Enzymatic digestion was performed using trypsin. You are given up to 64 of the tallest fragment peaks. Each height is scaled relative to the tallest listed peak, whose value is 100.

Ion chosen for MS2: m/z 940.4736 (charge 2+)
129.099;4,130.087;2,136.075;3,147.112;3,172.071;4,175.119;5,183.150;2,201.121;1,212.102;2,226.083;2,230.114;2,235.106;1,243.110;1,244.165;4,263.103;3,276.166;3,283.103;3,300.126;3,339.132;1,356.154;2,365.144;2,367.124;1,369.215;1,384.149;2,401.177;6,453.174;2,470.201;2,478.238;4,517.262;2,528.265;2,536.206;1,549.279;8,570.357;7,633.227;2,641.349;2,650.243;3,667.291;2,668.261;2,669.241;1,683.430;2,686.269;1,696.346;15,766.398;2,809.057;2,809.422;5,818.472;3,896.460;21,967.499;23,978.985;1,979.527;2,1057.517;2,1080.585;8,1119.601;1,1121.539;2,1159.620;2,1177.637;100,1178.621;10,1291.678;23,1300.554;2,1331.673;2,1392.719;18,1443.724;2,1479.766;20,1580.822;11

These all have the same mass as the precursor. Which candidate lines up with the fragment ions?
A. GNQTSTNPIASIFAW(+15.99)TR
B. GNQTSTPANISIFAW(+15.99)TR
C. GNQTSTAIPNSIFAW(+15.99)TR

A
Ion types: b and y; matched: 18 for A, 15 for B and 15 for C.

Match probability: 90%
Marked peaks: 172.071 is b2; 175.119 is y1; 201.121 is int. SI; 212.102 is int. NP; 230.114 is int. QT; 243.110 is int. NQ; 276.166 is y2; 283.103 is b3-NH3; 300.126 is b3; 369.215 is int. PIAS; 384.149 is b4-NH3; 401.177 is b4; 470.201 is b5-H2O; 478.238 is y3; 549.279 is y4; 686.269 is b7-NH3; 696.346 is y5; 809.422 is y6; 896.460 is y7; 967.499 is y8; 1080.585 is y9; 1159.620 is y10-H2O; 1177.637 is y10; 1291.678 is y11; 1331.673 is b13; 1392.719 is y12; 1479.766 is y13; 1580.822 is y14